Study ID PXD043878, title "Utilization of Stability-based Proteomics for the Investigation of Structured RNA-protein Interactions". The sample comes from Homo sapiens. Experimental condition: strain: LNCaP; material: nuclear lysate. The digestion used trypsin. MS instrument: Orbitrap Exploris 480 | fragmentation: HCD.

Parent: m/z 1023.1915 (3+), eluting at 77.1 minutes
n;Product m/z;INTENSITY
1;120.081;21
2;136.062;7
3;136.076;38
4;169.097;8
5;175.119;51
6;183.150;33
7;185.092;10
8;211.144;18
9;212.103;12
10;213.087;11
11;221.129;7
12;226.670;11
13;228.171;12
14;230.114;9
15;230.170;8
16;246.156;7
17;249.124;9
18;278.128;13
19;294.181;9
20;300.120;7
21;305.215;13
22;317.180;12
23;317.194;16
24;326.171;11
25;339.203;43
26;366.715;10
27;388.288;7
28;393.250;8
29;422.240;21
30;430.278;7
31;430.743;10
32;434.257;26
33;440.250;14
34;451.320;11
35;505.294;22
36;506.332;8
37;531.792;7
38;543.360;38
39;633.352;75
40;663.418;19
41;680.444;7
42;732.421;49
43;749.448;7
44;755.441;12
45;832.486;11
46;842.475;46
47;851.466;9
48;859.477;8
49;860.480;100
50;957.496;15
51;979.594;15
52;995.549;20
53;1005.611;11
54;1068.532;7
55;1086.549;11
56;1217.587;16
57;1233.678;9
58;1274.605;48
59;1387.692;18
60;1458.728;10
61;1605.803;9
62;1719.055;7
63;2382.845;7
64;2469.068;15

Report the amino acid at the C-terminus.
That is arginine (R).

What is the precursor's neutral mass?
That works out to 3066.553 Da: (m/z − 1.00728) × 3.

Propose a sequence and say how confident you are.
1) (tmtpro)-EAQVQYPLQTFAIGMEDSPDLLAAR, firm, 99%

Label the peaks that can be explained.
175.119 is y1; 246.156 is y2; 317.194 is y3; 430.278 is y4; 543.360 is y5; 755.441 is y7; 842.475 is y8; 957.496 is y9; 1086.549 is y10; 1217.587 is y11; 1274.605 is y12; 1387.692 is y13; 1458.728 is y14; 1605.803 is y15; 434.257 is b1; 505.294 is b2; 633.352 is b3; 732.421 is b4; 860.480 is b5; 1233.678 is b8; 1068.532 is y10-18; 832.486 is a5; 183.150 is internal PL-28; 185.092 is internal SP; 211.144 is internal PL; 212.103 is internal QT-18; 213.087 is internal PD; 221.129 is internal TF-28; 230.114 is internal QT; 249.124 is internal TF; 300.120 is internal DSP; 326.171 is internal PDL; 339.203 is internal PLQ; 440.250 is internal PLQT; 120.081 is imm(F); 136.076 is imm(Y); 305.215 is tag ion

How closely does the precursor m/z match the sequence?
The error is -4.2 ppm, given a calculated m/z of 1023.1958.

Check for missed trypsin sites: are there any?
Zero.

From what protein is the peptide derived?
Asparagine synthetase [glutamine-hydrolyzing] (ASNS, P08243), residues 276 to 300.